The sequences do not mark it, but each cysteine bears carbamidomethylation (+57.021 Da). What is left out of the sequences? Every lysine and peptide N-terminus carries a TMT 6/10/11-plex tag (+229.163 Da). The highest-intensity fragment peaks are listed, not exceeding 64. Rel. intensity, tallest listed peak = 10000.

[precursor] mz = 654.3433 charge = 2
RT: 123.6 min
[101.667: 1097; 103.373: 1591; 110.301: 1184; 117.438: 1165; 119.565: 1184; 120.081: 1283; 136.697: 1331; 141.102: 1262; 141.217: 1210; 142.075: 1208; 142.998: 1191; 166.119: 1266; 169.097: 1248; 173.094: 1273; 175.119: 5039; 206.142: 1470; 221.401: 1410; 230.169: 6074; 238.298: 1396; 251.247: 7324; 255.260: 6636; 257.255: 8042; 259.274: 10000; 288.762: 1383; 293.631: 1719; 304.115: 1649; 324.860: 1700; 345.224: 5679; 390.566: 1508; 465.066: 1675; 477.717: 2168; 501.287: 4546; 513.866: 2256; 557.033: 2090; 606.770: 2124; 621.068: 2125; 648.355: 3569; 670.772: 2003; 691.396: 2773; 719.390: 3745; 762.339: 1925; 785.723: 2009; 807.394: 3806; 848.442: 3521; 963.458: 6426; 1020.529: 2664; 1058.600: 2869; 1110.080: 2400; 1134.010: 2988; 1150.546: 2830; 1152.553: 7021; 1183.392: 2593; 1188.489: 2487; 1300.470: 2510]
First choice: VGDFAEDIGR
Reliability: 98%
Elemental formula: C54[13C]4H91N14[15N]O19
Intensity explained: 30%
Source protein: Receptor expression-enhancing protein (MGAL_10B019678, A0A8B6C249)
Location: 181-190
Measured neutral mass: 1306.672 Da
Order not shown by the fragments: V1-D3, I8-G9
Annotation:
[101.667: 1097 = ?; 103.373: 1591 = ?; 110.301: 1184 = ?; 117.438: 1165 = ?; 119.565: 1184 = ?; 120.081: 1283 = immonium F; 136.697: 1331 = ?; 141.102: 1262 = ?; 141.217: 1210 = ?; 142.075: 1208 = ?; 142.998: 1191 = ?; 166.119: 1266 = ?; 169.097: 1248 = ?; 173.094: 1273 = ?; 175.119: 5039 = y1; 206.142: 1470 = ?; 221.401: 1410 = ?; 230.169: 6074 = intact tag; 238.298: 1396 = ?; 251.247: 7324 = ?; 255.260: 6636 = ?; 257.255: 8042 = ?; 259.274: 10000 = ?; 288.762: 1383 = ?; 293.631: 1719 = ?; 304.115: 1649 = ?; 324.860: 1700 = ?; 345.224: 5679 = y3; 390.566: 1508 = ?; 465.066: 1675 = ?; 477.717: 2168 = ?; 501.287: 4546 = b3; 513.866: 2256 = ?; 557.033: 2090 = ?; 606.770: 2124 = ?; 621.068: 2125 = ?; 648.355: 3569 = b4; 670.772: 2003 = ?; 691.396: 2773 = a5; 719.390: 3745 = b5; 762.339: 1925 = ?; 785.723: 2009 = ?; 807.394: 3806 = y7; 848.442: 3521 = b6; 963.458: 6426 = b7; 1020.529: 2664 = ?; 1058.600: 2869 = ?; 1110.080: 2400 = ?; 1134.010: 2988 = ?; 1150.546: 2830 = ?; 1152.553: 7021 = ?; 1183.392: 2593 = ?; 1188.489: 2487 = ?; 1300.470: 2510 = ?]

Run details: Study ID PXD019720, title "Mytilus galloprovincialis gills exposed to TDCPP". The analysed material came from Mytilus galloprovincialis. Recorded for this sample: run type: fraction series; material: gills; mixed conditions: control, solvent control (acetone) and TDCPP 10 µg/L at 7 and 28 days; extract: high pH reversed-phase peptide fraction; fraction: fraction 2. The proteins had been digested by trypsin. Instrument used: LTQ Orbitrap Elite.